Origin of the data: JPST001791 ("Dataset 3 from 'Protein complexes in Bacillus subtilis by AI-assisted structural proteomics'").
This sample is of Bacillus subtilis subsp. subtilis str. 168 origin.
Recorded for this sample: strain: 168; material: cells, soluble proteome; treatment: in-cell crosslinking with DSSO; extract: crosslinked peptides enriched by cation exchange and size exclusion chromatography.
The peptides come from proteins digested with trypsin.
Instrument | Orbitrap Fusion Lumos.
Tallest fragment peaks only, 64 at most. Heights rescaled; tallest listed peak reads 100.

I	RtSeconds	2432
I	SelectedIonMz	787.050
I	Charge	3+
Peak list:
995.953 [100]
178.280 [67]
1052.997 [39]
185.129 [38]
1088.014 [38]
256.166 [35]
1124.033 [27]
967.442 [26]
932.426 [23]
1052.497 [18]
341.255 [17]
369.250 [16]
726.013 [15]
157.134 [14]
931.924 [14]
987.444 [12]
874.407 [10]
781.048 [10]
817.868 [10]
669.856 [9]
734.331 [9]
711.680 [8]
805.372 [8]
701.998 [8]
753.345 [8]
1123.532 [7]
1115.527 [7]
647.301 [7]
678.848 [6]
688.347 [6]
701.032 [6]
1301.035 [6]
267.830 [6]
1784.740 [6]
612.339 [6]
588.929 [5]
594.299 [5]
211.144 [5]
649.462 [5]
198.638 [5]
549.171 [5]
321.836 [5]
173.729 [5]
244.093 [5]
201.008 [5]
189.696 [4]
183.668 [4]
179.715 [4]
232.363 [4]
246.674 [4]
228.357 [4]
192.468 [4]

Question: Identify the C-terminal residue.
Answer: Lysine (K)

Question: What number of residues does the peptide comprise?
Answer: Residues: 22.

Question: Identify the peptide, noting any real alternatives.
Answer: LAALGADIERVNDESASEQENK
Probability correct: 0.99
Runners-up: n/a

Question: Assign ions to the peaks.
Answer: 157.134 -> a2 | 185.129 -> b2 | 244.093 -> int EN | 256.166 -> b3 | 341.255 -> a4 | 369.250 -> b4 | 612.339 -> b7 | 647.301 -> y5 | 669.856 -> b13++ | 701.998 -> y19+++ | 734.331 -> y6 | 753.345 -> y13++ | 781.048 -> prec-H2O+++ | 805.372 -> y7 | 817.868 -> y14++ | 874.407 -> y15++ | 931.924 -> y16++ | 932.426 -> y16++ isotope | 967.442 -> y17++ | 987.444 -> y18-NH3++ | 995.953 -> y18++ | 1052.497 -> y19++ | 1052.997 -> y19++ isotope | 1088.014 -> y20++ | 1123.532 -> y21++